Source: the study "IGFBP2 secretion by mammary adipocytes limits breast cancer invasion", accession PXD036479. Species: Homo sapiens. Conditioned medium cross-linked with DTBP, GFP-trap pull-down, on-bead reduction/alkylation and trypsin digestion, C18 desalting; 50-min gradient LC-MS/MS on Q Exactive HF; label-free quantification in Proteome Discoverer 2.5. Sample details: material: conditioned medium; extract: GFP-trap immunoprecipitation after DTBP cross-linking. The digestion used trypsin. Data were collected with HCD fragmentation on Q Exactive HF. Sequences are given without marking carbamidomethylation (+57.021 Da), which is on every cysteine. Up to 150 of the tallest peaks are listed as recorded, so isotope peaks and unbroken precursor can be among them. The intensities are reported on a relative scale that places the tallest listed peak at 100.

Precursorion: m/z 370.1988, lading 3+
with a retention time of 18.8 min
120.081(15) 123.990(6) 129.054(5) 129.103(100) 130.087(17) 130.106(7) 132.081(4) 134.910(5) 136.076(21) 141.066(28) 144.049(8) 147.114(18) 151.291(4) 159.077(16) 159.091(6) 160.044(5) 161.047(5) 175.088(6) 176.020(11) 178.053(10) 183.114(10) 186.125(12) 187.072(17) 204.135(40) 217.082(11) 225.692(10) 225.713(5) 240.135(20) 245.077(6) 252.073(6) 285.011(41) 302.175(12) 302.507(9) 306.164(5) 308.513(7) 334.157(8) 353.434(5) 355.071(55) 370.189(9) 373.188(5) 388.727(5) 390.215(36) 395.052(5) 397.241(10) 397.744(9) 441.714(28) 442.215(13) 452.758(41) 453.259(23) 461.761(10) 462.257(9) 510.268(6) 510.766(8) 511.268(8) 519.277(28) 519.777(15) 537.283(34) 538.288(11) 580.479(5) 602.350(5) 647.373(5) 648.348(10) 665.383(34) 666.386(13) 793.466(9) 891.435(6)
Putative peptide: ADEKKFWGK
How sure: almost certain
Modified residues: none
Precursor mass error: +3.0 ppm
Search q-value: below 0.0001
From protein: Albumin (ALB, P02769)
Residues: 152-160
Neutral mass: 1107.575 Da
Fragment matches: 120.081 (Imm-F), 129.103 (y1-H2O), 130.087 (y1-NH3), 130.106 (y1-H2O 13C), 147.114 (y1), 159.077 (a2), 159.091 (Imm-W), 186.125 (y2-H2O), 187.072 (b2), 204.135 (y2), 217.082 (internal DE-CO), 245.077 (internal DE), 306.164 (internal FW-CO), 334.157 (internal FW), 373.188 (y3-NH3), 388.727 (y6-NH3²⁺), 390.215 (y3), 397.241 (y6²⁺), 397.744 (y6²⁺ 13C), 452.758 (y7-H2O²⁺), 453.259 (y7-H2O²⁺ 13C), 461.761 (y7²⁺), 510.268 (y8-H2O²⁺), 510.766 (y8-NH3²⁺), 511.268 (y8-NH3²⁺ 13C), 519.277 (y8²⁺), 519.777 (y8²⁺ 13C), 537.283 (y4), 538.288 (y4 13C), 648.348 (y5-NH3), 665.383 (y5), 666.386 (y5 13C), 793.466 (y6)